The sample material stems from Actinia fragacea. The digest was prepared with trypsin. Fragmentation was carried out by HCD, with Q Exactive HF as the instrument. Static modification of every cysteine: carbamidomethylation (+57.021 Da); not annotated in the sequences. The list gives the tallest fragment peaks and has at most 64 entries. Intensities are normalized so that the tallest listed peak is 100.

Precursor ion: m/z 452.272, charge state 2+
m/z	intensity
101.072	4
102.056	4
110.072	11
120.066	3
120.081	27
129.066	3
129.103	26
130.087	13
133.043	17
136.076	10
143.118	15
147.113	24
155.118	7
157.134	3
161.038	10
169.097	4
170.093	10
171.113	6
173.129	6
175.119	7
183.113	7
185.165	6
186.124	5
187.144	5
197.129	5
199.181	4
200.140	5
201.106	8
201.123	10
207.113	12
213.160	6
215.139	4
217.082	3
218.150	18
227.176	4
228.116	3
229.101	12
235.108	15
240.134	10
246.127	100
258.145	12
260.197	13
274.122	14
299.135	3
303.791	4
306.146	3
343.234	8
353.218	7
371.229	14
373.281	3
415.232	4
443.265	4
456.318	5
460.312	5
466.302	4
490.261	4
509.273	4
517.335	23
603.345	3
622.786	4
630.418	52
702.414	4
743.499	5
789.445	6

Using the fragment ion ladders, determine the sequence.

Precursor: m/z 452.272; charge: 2+; neutral mass: 902.529 Da.

y series, C-terminal residue first, counted from water plus a proton (19.018):
y1 147.113: +128.095 = K
y2 260.197: +113.084 = L/I
y3 373.281: +113.084 = L/I
y4 460.312: +87.031 = S
y5 517.335: +57.023 = G
y6 630.418: +113.083 = L/I
y7 743.499: +113.081 = L/I
Mass difference, last y ion to MH+: 160.04 = C(+57.02)

The matched peptide is CIIGSLLK, calculated mass 902.526 Da. Telling L from I takes more than these masses.

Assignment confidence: 99%
Peak identities: a2 at 246.127; y6 at 630.418; y1-H2O at 129.103; y1 at 147.113; y5 at 517.335; a1 at 133.043; internal IG-CO at 143.118; internal IIGS at 371.229; b2 at 274.122; y1-NH3 at 130.087; y2 at 260.197; internal IGS at 258.145; internal SL at 201.123; internal IGS-H2O at 240.134; internal SL-H2O at 183.113; internal SL-CO at 173.129; internal IG at 171.113; y7 at 743.499; y4 at 460.312; internal II at 227.176; parent-H2O 2+ at 443.265; internal II-CO at 199.181; y3 at 373.281